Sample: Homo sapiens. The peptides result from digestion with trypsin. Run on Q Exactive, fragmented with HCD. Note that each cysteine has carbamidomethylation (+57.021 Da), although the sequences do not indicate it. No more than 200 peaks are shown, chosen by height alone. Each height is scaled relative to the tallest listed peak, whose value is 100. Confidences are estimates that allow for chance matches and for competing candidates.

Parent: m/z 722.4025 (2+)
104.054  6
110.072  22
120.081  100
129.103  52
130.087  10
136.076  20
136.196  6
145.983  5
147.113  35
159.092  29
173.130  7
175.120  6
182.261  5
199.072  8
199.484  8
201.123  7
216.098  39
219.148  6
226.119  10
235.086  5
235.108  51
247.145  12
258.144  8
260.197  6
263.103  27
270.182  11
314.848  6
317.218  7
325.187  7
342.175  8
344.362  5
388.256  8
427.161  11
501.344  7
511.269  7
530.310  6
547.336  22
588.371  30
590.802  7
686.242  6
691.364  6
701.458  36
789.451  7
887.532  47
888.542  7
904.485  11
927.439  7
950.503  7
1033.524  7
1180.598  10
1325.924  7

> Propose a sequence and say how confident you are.
NTNNLWISLAAVK [0.99]

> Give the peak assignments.
y1-H2O	129.103
y1-NH3	130.087
y1	147.113
imm. W	159.092
b2-NH3	199.072
b2	216.098
y3	317.218
internal-NNL	342.175
y4	388.256
b4-NH3	427.161
y5	501.344
y6	588.371
y7	701.458
y8	887.532
y8 isotope	888.542
b11-H2O	1180.598

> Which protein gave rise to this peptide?
UTP--glucose-1-phosphate uridylyltransferase (UGP2, Q16851), residues 328 to 340.

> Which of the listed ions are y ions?
y1, y3, y4, y5, y6, y7 and y8.

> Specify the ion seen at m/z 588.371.
The peak at m/z 588.371 is assigned to y6, which represents the last 6 residues (SLAAVK), charge 1+.

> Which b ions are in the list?
b2.